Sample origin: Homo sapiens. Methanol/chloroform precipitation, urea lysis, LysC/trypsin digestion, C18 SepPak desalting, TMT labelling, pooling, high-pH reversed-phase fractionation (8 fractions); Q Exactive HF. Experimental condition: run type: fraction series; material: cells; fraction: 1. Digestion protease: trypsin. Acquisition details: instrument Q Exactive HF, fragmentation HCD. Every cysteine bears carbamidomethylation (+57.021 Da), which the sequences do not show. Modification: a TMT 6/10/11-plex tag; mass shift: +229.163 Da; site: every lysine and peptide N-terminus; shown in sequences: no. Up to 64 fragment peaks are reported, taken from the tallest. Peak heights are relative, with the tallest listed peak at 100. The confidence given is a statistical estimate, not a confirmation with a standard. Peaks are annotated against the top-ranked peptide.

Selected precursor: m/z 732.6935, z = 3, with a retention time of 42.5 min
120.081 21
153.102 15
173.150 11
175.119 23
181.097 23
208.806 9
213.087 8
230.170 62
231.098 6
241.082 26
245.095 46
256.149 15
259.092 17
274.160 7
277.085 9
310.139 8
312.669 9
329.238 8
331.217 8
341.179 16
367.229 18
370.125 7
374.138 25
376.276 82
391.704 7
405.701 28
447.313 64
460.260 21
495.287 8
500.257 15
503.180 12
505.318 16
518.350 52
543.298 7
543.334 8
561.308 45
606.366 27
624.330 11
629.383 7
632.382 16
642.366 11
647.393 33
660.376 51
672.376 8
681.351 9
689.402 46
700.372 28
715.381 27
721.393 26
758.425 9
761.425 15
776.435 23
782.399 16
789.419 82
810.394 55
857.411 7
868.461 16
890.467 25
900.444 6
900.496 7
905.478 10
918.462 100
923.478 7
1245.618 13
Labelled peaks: 213.087: internal ET-H2O | 230.170: cleaved tag | 231.098: internal ET | 241.082: internal EE-H2O | 245.095: internal PM[Oxidation] | 259.092: internal EE | 277.085: internal M[Oxidation]E | 331.217: b1+ | 374.138: internal EPM[Oxidation] | 376.276: y1+ | 447.313: y2+ | 460.260: b2+ | 503.180: internal EEPM[Oxidation] | 518.350: y3+ | 543.298: b3-H2O+ | 561.308: b3+ | 629.383: y4-H2O+ | 632.382: a4+ | 642.366: b4-H2O+ | 647.393: y4+ | 660.376: b4+ | 758.425: y5-H2O+ | 761.425: a5+ | 776.435: y5+ | 789.419: b5+ | 890.467: a6+ | 900.444: b6-H2O+ | 905.478: y6+ | 918.462: b6+
Sequences that fit:
* TETVEEPM[Oxidation]EEEEAAK (prob. 0.99)
Modified residues: oxidation on M8; Formula: C86[13C]8H152N18[15N]2O37S; Calculated mass: 2195.0557 Da; Error: +1.3 ppm; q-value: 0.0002; From protein: Endoplasmin (HSP90B1, P14625); Position in protein: 286-300; Observed mass: 2195.059 Da; Order taken from the database: P7-E9